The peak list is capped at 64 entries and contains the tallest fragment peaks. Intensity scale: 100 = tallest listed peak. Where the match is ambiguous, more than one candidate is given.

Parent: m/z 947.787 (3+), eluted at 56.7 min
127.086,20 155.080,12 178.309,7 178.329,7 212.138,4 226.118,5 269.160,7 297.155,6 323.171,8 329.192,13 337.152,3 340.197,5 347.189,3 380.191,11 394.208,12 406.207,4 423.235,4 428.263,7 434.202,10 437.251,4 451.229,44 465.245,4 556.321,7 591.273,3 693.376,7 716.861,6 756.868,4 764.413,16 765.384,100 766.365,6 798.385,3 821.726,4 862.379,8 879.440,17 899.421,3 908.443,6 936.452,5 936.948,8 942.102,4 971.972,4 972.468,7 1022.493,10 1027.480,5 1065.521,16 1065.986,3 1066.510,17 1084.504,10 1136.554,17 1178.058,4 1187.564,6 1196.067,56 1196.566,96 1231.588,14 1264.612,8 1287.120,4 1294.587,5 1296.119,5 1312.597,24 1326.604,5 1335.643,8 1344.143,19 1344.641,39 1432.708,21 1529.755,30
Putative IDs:
- GPPQAPYSTAGGPMPPAQAWDAHQVGPR [confident, 99%]
Modified residues: none | Formula: C126H185N37O37S | Calculated mass: 2840.3453 Da | Explained intensity: 88% | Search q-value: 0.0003
Explained peaks:
127.086,20(a2) 155.080,12(b2) 178.309,7(?) 178.329,7(?) 212.138,4(?) 226.118,5(internal PQ) 269.160,7(?) 297.155,6(internal PQA) 323.171,8(internal PPQ) 329.192,13(y3) 337.152,3(?) 340.197,5(?) 347.189,3(y6^2) 380.191,11(b4) 394.208,12(internal PPQA) 406.207,4(?) 423.235,4(a5) 428.263,7(y4) 434.202,10(b5-NH3) 437.251,4(?) 451.229,44(b5) 465.245,4(internal PPAQA) 556.321,7(y5) 591.273,3(?) 693.376,7(y6) 716.861,6(y13^2) 756.868,4(y14-NH3^2) 764.413,16(y7) 765.384,100(y14^2) 766.365,6(?) 798.385,3(b8) 821.726,4(?) 862.379,8(?) 879.440,17(y8) 899.421,3(b9) 908.443,6(?) 936.452,5(y18^2) 936.948,8(y18^2 isotope) 942.102,4(precursor-NH3^3) 971.972,4(y19^2) 972.468,7(y19^2 isotope) 1022.493,10(y20^2) 1027.480,5(b11) 1065.521,16(y9) 1065.986,3(?) 1066.510,17(?) 1084.504,10(b12) 1136.554,17(y10) 1178.058,4(?) 1187.564,6(y23-NH3^2) 1196.067,56(y23^2) 1196.566,96(y23^2 isotope) 1231.588,14(y24^2) 1264.612,8(y11) 1287.120,4(y25-NH3^2) 1294.587,5(b14-H2O) 1296.119,5(?) 1312.597,24(b14) 1326.604,5(?) 1335.643,8(y12) 1344.143,19(y26^2) 1344.641,39(y26^2 isotope) 1432.708,21(y13) 1529.755,30(y14)

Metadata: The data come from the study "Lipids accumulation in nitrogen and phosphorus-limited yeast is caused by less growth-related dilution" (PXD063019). The study covers Yarrowia lipolytica and Rhodotorula toruloides. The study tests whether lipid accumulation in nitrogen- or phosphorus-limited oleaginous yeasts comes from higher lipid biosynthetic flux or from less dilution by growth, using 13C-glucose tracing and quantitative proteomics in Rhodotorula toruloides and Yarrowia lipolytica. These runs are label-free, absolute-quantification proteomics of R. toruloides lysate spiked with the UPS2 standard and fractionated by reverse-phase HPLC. Recorded for this sample: strain: IFO0880; material: cells; method: label-free data-dependent acquisition, Orbitrap Fusion Lumos. Proteins were cut into peptides with trypsin. Fragmentation used: HCD.